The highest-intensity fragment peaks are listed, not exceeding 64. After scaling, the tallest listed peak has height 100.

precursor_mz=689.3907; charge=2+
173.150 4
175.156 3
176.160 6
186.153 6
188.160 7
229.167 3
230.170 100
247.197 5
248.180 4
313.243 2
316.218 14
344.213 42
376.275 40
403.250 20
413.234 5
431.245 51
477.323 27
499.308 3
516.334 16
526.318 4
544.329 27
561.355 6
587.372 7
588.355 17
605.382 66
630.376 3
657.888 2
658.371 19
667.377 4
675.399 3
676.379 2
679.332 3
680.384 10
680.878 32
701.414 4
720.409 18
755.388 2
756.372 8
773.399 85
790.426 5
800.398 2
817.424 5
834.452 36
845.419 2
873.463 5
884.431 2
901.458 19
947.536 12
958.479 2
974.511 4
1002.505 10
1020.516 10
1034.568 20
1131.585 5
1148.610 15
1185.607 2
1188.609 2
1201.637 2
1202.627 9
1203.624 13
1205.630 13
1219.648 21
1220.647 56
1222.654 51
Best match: (+229.16)-NSINDQTK(+229.16) [near certain]
Mods: a TMT 6/10/11-plex tag on the N-terminus and a TMT 6/10/11-plex tag on K8 | Formula: C52[13C]8H102N14[15N]2O20 | Calculated monoisotopic mass: 1376.7665 Da | Mass error: +0.2 ppm | Matched intensity: 72% | From protein: 1-phosphatidylinositol 4,5-bisphosphate phosphodiesterase (norpA, P13217) | Taxon: Drosophila melanogaster | Residues whose order the peaks leave open: none
Explained peaks:
376.275 → y(1)
477.323 → y(2)
605.382 → y(3)
720.409 → y(4)
834.452 → y(5)
947.536 → y(6)
1034.568 → y(7)
344.213 → b(1)
431.245 → b(2)
544.329 → b(3)
658.371 → b(4)
773.399 → b(5)
901.458 → b(6)
1002.505 → b(7)
587.372 → y(3)-H2O
588.355 → y(3)-NH3
817.424 → y(5)-NH3
413.234 → b(2)-H2O
526.318 → b(3)-H2O
755.388 → b(5)-H2O
756.372 → b(5)-NH3
884.431 → b(6)-NH3
316.218 → a(1)
403.250 → a(2)
516.334 → a(3)
630.376 → a(4)
873.463 → a(6)
974.511 → a(7)
680.384 → precursor-H2O^2
680.878 → precursor-NH3^2
230.170 → whole tag

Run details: Organism of origin: Drosophila melanogaster. Recorded for this sample: run type: fraction series; strain: w1118; material: thorax (skeletal muscle), male; mixed conditions: age 1 week and 8 weeks; fraction: 10. Digest: trypsin. Fragmentation was carried out by HCD, with Orbitrap Fusion as the instrument.